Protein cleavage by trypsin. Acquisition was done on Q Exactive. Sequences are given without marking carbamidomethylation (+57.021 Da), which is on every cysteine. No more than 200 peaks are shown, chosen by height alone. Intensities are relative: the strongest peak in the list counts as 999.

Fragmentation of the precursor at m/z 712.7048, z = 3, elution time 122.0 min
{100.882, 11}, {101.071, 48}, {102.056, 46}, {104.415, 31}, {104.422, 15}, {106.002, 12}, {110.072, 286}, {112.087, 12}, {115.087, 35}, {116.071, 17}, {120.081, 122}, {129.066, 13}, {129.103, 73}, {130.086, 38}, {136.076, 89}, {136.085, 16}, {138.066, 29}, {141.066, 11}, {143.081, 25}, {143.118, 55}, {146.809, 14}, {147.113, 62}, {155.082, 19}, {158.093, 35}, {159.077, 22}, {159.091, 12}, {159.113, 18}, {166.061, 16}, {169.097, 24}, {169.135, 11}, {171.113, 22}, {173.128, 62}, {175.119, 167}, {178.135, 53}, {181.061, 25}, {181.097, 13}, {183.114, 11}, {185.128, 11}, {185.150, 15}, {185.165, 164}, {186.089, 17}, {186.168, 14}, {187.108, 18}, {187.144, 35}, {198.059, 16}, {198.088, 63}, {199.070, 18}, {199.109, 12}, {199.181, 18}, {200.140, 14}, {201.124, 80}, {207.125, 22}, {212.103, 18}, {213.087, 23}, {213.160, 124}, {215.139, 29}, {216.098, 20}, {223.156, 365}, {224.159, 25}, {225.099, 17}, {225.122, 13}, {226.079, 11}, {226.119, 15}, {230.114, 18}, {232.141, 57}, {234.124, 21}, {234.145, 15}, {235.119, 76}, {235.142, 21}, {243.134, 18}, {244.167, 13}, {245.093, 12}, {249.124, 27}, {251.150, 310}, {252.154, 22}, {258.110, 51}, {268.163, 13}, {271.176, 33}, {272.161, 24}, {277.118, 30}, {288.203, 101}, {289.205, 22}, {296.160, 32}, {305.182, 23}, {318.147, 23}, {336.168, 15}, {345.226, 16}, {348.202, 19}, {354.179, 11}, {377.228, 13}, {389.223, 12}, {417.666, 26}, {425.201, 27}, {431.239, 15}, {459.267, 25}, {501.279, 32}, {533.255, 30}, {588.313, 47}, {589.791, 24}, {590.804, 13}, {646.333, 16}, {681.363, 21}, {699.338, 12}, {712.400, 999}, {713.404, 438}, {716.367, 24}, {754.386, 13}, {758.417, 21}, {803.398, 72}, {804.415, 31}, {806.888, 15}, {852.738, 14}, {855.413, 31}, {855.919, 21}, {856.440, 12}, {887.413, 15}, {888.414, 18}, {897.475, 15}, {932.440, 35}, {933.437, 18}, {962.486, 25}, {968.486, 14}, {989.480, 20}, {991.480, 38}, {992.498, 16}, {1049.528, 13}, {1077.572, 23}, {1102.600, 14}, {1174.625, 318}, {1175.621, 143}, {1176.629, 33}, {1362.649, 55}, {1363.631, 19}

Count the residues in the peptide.
Residues: 20.

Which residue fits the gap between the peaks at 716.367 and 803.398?
A residue mass of 87.032, that of serine (S), matches the observed gap of 87.031.

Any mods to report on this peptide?
The answer is no.

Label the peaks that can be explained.
175.119 -> y1+ +R; 232.141 -> y2+ +G; 345.226 -> y3+ +I; 459.267 -> y4+ +N; 588.313 -> y5+ +E; 716.367 -> y6+ +Q; 803.398 -> y7+ +S; 932.440 -> y8+ +E; 806.888 -> y15++; 855.413 -> y16++ +P; 962.486 -> y18++ +LT; 213.160 -> b2+ +VL; 158.093 -> y1-NH3+; 699.338 -> y6-NH3+; 185.165 -> a2+; 336.168 -> int TPH; 348.202 -> int PHI; 101.071 -> Q immonium; 102.056 -> E immonium; 110.072 -> H immonium; 112.087 -> R-NH3 immonium; 186.168 -> a2+ iso1; 855.919 -> y16++ iso1; 933.437 -> y8+ iso1

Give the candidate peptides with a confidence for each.
VLLTPHIGGSTQESQENIGR (0.99)

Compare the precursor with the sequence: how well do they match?
Calculation gives m/z 712.7063, hence an error of -2.1 ppm.

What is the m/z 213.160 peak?
m/z 213.160 = b2+; the first 2 residues (VL), charge 1+.